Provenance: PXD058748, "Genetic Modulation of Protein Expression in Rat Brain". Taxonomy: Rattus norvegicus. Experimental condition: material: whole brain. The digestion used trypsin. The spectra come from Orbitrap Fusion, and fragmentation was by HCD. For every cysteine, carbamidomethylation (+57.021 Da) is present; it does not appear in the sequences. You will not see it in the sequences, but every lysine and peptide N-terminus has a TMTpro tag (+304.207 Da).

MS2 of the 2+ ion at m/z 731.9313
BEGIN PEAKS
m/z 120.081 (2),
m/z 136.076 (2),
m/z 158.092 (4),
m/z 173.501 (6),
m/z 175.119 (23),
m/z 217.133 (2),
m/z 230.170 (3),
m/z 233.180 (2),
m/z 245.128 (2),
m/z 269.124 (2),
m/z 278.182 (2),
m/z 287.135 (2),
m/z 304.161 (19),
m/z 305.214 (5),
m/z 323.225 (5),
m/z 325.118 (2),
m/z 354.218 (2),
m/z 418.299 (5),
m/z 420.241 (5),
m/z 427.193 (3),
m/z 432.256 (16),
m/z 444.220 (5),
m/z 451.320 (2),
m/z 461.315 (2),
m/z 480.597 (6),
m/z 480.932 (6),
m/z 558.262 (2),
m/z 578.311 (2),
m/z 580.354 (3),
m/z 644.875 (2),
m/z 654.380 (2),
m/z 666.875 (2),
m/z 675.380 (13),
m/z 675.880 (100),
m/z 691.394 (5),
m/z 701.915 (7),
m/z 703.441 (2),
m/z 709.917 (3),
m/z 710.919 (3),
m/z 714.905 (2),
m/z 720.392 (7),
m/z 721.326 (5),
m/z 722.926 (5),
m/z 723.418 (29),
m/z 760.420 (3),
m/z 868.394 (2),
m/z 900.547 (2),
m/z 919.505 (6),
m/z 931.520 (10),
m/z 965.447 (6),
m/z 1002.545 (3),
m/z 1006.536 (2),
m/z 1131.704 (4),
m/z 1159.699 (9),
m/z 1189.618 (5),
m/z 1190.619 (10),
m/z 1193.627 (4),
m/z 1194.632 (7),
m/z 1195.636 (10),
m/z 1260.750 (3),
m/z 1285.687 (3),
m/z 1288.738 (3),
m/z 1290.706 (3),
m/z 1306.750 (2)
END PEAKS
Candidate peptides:
1. RLETLLEER (high, 95%)
Molecular formula: C57[13C]7H112N16[15N]2O20 | Error: +0.3 ppm | Share of listed intensity explained: 29% | Bond coverage: 4 of 8 | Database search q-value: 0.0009 | Precursor neutral mass: 1461.848 Da
Fragment annotation: {"175.12": "y1", "304.16": "y2", "760.42": "y6", "1002.55": "y8", "461.32": "b1", "703.44": "b3", "1159.70": "b7", "580.35": "b7(2+)", "1288.74": "b8", "644.88": "b8(2+)", "158.09": "y1-NH3", "287.14": "y2-NH3", "900.55": "b5-NH3", "1131.70": "a7", "1260.75": "a8", "722.93": "prec-H2O(2+)", "723.42": "prec-NH3(2+)", "305.21": "tag ion"}